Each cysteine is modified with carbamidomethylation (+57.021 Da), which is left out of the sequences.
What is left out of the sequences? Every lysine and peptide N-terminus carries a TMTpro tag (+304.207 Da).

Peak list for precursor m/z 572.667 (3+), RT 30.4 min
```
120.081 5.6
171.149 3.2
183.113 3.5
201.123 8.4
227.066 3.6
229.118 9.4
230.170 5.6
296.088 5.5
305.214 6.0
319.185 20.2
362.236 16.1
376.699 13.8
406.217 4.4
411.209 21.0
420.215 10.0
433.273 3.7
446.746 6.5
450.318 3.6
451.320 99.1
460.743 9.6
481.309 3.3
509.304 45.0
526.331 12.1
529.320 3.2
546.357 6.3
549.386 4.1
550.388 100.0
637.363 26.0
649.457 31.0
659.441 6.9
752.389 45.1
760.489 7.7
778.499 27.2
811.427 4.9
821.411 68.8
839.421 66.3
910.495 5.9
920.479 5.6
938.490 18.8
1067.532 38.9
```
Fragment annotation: [(550.39, "y2"), (451.32, "y1"), (821.41, "b5-18"), (839.42, "b5"), (752.39, "b4"), (509.30, "b2"), (1067.53, "b7"), (649.46, "y3"), (778.50, "y4"), (637.36, "b3"), (938.49, "b6"), (362.24, "b1"), (229.12, "int. VE"), (201.12, "int. VE-28"), (760.49, "y4-18"), (305.21, "whole tag"), (910.50, "a6"), (120.08, "Imm-F"), (920.48, "b6-18"), (811.43, "a5"), (481.31, "a2")]
Possible peptides: {"GFQDSVEVVK": "99%"}
PTMs: only the fixed ones | Elemental formula: C65[13C]14H128N14[15N]4O23 | Calculated mass: 1714.9751 Da | Intensity explained: 81% | Precursor neutral mass: 1714.979 Da | Order not shown by the fragments: none

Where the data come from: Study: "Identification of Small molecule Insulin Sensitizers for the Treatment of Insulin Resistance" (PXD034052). The sample was obtained from Mus musculus. Sample conditions: multiplex: pooled TMTpro-16plex channels of mixed experimental conditions. Proteins were digested with trypsin. The instrument in this experiment was Orbitrap Eclipse; ions were fragmented by HCD.